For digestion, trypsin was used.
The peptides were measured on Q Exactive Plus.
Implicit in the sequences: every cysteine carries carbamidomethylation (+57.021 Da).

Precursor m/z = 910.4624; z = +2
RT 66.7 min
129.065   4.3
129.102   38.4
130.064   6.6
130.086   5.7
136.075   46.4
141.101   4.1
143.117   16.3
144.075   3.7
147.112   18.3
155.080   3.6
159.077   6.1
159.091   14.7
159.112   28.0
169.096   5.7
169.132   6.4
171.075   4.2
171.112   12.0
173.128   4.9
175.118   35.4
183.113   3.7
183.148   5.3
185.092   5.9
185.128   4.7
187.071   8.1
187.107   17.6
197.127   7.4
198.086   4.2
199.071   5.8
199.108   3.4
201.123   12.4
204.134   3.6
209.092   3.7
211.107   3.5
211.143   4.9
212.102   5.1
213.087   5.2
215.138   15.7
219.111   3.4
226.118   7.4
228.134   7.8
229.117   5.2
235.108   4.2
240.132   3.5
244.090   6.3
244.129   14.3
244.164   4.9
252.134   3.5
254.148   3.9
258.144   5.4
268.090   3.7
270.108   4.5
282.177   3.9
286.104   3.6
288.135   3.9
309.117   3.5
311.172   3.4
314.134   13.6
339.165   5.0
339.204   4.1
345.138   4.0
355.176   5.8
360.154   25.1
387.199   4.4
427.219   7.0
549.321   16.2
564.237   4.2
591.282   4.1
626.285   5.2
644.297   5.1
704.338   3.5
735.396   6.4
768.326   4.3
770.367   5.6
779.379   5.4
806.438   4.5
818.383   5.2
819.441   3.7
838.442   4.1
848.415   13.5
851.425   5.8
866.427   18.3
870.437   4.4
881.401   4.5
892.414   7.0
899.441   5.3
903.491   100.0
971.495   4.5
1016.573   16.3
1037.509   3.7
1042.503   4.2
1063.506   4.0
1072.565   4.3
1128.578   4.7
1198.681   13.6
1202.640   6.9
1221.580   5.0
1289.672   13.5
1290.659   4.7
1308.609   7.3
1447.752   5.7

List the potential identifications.
SVGEGTSWIPAWSTTLK
Confidence: 0.99

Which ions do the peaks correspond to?
129.102  y1-H2O
130.086  y1-NH3
147.112  y1
159.091  immonium W
159.112  a2
169.096  b2-H2O
187.107  b2
226.118  b3-H2O
244.090  int. GEG
244.129  b3
282.177  int. IPA
345.138  int. GEGT
355.176  int. PAW
387.199  int. SWI
549.321  y5
644.297  int. PAWSTT
735.396  y6
806.438  y7
903.491  y8
1016.573  y9
1289.672  y11
1447.752  y13

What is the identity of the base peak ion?
It is y8 at m/z 903.491: the last 8 residues (PAWSTTLK), charge 1+.